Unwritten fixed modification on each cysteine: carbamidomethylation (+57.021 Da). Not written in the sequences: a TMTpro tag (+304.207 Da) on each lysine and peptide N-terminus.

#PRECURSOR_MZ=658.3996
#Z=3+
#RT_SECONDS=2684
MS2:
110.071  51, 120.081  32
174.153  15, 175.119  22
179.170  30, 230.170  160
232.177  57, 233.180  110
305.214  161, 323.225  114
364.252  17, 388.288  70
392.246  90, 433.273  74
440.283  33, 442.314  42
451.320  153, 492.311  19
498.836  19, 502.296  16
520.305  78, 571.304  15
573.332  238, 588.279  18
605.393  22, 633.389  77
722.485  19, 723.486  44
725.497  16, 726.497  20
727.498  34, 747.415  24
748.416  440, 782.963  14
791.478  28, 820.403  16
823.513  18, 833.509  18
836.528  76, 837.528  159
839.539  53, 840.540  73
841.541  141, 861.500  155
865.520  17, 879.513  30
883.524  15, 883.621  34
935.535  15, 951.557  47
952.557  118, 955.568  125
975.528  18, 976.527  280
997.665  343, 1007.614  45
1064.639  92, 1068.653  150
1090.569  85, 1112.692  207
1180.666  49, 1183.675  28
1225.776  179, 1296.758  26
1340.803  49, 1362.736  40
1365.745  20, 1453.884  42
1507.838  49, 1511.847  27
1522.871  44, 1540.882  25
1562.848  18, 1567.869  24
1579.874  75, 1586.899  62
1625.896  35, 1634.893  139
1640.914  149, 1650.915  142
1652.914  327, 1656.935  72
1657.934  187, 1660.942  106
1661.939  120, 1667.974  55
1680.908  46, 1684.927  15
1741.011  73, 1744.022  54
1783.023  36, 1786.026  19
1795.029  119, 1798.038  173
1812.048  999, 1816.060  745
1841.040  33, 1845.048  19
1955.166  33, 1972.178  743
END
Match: SQLDIN[Deamidated]NKK (99%)
Molecular formula: C68[13C]21H152N16[15N]6O26
Bond coverage: 8 of 8
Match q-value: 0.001
Protein's organism: Rattus norvegicus
Neutral mass: 1972.177 Da
Residues the ladder does not order: none
Explained peaks: 305.21 cleaved tag; 364.25 a1; 392.25 b1; 442.31 y2++; 451.32 y1; 492.31 a2; 502.30 b2-H2O; 520.31 b2; 605.39 a3; 633.39 b3; 748.42 b4; 782.96 y8-NH3++; 791.48 y8++; 833.51 a5; 861.50 b5; 883.62 y2; 976.53 b6; 997.67 y3; 1090.57 b7; 1112.69 y4; 1225.78 y5; 1340.80 y6; 1453.88 y7; 1522.87 b8

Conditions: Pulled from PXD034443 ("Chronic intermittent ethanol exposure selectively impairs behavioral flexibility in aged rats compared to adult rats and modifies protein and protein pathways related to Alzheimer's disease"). Sample: Rattus norvegicus. Experimental condition: material: hippocampus; time: aged (70 weeks old at start); tmt mix: ethanol gavage and water gavage rats; fraction: 6. Enzyme used for proteolysis: trypsin. The instrument in this experiment was Q Exactive HF.